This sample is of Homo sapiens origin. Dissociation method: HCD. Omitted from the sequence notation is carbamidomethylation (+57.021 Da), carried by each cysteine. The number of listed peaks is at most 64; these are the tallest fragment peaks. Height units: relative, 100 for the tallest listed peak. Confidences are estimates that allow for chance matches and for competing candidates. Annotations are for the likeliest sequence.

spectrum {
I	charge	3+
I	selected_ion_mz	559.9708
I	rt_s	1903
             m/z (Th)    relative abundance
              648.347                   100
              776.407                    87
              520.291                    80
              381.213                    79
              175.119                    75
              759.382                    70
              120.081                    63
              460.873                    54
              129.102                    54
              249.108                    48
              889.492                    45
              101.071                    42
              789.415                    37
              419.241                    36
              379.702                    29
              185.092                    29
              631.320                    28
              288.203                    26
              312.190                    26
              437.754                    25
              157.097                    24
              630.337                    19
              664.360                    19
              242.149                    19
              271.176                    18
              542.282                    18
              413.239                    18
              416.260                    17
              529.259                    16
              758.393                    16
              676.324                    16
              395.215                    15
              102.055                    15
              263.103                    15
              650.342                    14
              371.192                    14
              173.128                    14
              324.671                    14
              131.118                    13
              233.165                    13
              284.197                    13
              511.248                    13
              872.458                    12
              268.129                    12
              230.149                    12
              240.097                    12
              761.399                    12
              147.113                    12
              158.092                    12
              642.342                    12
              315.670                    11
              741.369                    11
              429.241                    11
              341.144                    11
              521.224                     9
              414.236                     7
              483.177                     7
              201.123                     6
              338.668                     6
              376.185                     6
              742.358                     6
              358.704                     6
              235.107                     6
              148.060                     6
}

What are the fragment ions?
y1: 175.12
y2: 288.20
y3: 419.24
y4: 520.29
y5: 648.35
y6: 776.41
y7: 889.49
b2: 185.09
b4: 414.24
b5: 529.26
b6: 676.32
b6^2: 338.67
b7: 789.42
b7^2: 395.22
b11^2: 630.34
y1-17: 158.09
y2-17: 271.18
y5-17: 631.32
y5-18^2: 315.67
y6-18: 758.39
y6-17: 759.38
y6-18^2: 379.70
y7-17: 872.46
b3-18: 268.13
b5-18: 511.25
a2: 157.10
int. TK: 230.15
int. DF-28: 235.11
int. LQ: 242.15
int. DF: 263.10
int. DFL: 376.19
Imm-Q: 101.07
Imm-F: 120.08

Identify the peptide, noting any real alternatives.
PSTKDFLLQQTMLR (99%)

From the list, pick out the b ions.
b2, b4, b5, b6, b7 and b11.

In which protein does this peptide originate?
Lactoylglutathione lyase (GLO1, Q04760), residues 25 to 38.